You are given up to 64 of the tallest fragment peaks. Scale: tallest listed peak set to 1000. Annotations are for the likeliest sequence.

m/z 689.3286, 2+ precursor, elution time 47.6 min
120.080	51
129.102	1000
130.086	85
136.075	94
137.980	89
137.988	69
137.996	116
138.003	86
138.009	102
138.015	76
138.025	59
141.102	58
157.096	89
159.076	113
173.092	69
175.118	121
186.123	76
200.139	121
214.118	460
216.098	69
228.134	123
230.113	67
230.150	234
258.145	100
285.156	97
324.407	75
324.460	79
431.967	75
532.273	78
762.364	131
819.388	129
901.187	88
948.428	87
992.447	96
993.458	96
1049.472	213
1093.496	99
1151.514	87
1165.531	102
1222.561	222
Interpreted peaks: 175.118 y1 +R; 532.273 y4 +LED; 762.364 y6 +TE; 992.447 y8 +TE; 1093.496 y9 +T; 157.096 b1 +[Carbamidomethyl]-V; 214.118 b2 +G; 285.156 b3 +A; 129.102 a1; 186.123 a2; 173.092 internal AT; 230.113 internal GAT; 993.458 y8 M+1
Best match: [Carbamidomethyl]-VGATTETELEDR
ID confidence: 55%
Other contenders: VGATTE[Carbamidomethyl]TELEDR (confidence 15%); VGATTETE[Carbamidomethyl]LEDR (confidence 10%)
Positional isomers that this scan does not fully resolve.
Observed mass: 1376.643 Da

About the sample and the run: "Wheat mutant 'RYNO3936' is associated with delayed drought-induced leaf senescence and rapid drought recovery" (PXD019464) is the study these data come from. organism=Triticum aestivum. Experimental condition: material: leaf. Digestion enzyme: trypsin. Source instrument: Orbitrap Fusion.